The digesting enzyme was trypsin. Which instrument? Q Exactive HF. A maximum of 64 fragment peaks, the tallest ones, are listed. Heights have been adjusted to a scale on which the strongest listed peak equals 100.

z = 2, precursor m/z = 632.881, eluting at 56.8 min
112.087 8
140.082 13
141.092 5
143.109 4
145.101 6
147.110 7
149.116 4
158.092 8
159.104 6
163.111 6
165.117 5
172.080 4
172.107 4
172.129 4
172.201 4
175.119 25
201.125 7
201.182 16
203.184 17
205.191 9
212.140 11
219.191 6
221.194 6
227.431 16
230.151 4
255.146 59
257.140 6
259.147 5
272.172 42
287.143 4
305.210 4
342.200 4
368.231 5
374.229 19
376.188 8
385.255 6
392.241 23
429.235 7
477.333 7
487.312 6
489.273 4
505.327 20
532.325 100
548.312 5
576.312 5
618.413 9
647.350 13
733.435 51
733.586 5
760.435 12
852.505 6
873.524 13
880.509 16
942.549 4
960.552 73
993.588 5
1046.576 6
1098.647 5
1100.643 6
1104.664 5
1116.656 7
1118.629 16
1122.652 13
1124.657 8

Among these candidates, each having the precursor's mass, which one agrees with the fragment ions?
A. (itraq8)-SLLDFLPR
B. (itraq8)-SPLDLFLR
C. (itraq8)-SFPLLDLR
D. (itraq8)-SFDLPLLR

(itraq8)-SLLDFLPR, listed as A.

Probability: 0.99
Assignments: Imm-R-NH3 = 112.087, y(1)-NH3 = 158.092, y(1) = 175.119, y(2)-NH3 = 255.146, y(2) = 272.172, intact tag = 305.210, int LLD = 342.200, y(3)-NH3 = 368.231, int LDF = 376.188, y(3) = 385.255, b(1) = 392.241, a(2) = 477.333, int LLDF = 489.273, b(2) = 505.327, y(4) = 532.325, b(3) = 618.413, y(5) = 647.350, b(4) = 733.435, y(6) = 760.435, y(7) = 873.524, b(5) = 880.509, b(6) = 993.588